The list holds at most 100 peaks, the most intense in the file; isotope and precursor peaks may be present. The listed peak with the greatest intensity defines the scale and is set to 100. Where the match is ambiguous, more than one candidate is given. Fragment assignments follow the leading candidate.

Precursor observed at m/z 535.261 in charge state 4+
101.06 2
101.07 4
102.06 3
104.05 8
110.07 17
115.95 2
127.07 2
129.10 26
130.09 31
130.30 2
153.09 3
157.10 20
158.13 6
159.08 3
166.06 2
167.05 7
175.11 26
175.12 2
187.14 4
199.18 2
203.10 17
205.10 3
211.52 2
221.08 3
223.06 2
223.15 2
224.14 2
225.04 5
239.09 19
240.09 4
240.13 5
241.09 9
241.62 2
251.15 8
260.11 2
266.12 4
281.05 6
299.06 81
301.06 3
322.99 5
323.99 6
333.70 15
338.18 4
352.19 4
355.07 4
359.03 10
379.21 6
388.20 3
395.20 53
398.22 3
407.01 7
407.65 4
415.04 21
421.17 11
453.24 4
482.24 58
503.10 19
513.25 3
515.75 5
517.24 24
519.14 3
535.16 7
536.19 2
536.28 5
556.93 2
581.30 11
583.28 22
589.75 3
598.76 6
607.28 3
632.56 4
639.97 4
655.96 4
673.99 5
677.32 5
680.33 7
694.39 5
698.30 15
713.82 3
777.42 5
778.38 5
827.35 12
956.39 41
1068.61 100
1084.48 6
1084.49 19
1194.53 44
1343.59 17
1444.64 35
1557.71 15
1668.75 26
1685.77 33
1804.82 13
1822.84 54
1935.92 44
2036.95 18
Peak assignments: y1 = 175.12, y2 = 338.18, y3 = 395.20, y4 = 482.24, y4 2+ = 241.62, y5 = 583.28, y6 = 698.30, y7 = 827.35, y8 = 956.39, y9 = 1084.49, y11 = 1343.59, y12 = 1444.64, y13 = 1557.71, y14 = 1685.77, y15 = 1822.84, y16 = 1935.92, y17 = 2036.95, b2 = 203.10, b4 = 453.24, b5 = 581.30, b6 = 694.39, b7 2+ = 398.22, b13 2+ = 778.38, y10-H2O = 1194.53, y12-H2O 2+ = 713.82, y14-NH3 = 1668.75, y15-H2O = 1804.82, b7-H2O = 777.42, a2 = 175.11, internal-IH-CO = 223.15, internal-IH = 251.15, internal-MQ = 260.11, internal-HQ = 266.12, internal-TIH = 352.19, internal-IHQ = 379.21, internal-MQK = 388.20, internal-MQKE = 517.24, immonium Q = 101.07, immonium E = 102.06, immonium M = 104.05, immonium H = 110.07
Ranked matches: {"TTIHQLTMQKEEDTSGYR": "confident"}
PTMs: none | Calculated mass: 2137.0110 Da | Source protein: Desmoplakin (DSP, P15924) | Organism: Homo sapiens | Residues the ladder does not order: M8-Q9

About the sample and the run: In terms of species, the sample is from Homo sapiens. Sample details: strain: HEK293; material: nuclear extract; extract: biotinylated RNA oligonucleotide pull-down. Peptides were generated by digestion with trypsin. Spectra were acquired on Q Exactive. Fragment peaks have been charge-reduced to 1+ wherever their charge could be determined.